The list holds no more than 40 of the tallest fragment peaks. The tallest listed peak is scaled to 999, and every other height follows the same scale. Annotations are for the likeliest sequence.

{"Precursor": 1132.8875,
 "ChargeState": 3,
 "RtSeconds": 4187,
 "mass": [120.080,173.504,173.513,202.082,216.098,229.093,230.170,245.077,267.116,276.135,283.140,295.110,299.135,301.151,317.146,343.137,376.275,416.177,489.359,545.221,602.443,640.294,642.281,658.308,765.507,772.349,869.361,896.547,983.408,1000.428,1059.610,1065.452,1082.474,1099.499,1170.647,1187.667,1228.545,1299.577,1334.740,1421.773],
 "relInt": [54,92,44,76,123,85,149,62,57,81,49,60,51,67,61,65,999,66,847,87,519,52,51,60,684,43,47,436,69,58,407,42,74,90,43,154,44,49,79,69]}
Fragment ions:
y1 +K(+229.16)	376.28
y2 +L	489.36
y3 +L	602.44
y4 +Y	765.51
y5 +M	896.55
y6 +Y	1059.61
y7 +Q	1187.67
y8 +F	1334.74
y9 +S	1421.77
b2 +NS	202.08
b3 +V	301.15
b4 +D	416.18
b5 +E	545.22
b6 +L	658.31
b7 +N	772.35
b9 +NN	1000.43
b10 +V	1099.50
b11 +E	1228.55
b12 +A	1299.58
y7-NH3	1170.65
b3-H2O	283.14
b6-H2O	640.29
b8-NH3	869.36
b9-NH3	983.41
b10-NH3	1082.47
int(SQ)	216.10
int(NN)	229.09
int(DE)	245.08
int(YM-CO)	267.12
int(FQ)	276.14
int(YM)	295.11
int(SQT-H2O)	299.14
int(SQT)	317.15
int(NNN)	343.14
imm(F)	120.08
tag ion	230.17
Possible peptides: {"NSVDELNNNVEAVSQTSSSSFQYMYLLK(+229.16)": "99%"}
Molecular formula: C144[13C]4H231N36[15N]O52S; Theoretical neutral mass: 3395.6394 Da; Error: +0.4 ppm; Explained intensity: 96%; Bonds covered: 19 of 27; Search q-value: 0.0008

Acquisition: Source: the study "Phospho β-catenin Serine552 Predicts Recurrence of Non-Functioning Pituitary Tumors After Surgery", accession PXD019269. Biological source: Homo sapiens. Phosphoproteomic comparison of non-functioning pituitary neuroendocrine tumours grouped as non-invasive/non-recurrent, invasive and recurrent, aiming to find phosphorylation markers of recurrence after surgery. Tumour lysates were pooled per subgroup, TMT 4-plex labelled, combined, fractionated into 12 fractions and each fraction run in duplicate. Experimental condition: material: pituitary tumour tissue; clinical group: non-functioning pituitary tumour; extract: TiO2 phosphopeptide enrichment; tmt channels: non-invasive/non-recurrent (126), invasive (127, 129), recurrent (130); fraction: bRPLC fraction 8. Enzymatic digestion was performed using trypsin. Measured on LTQ Orbitrap (HCD).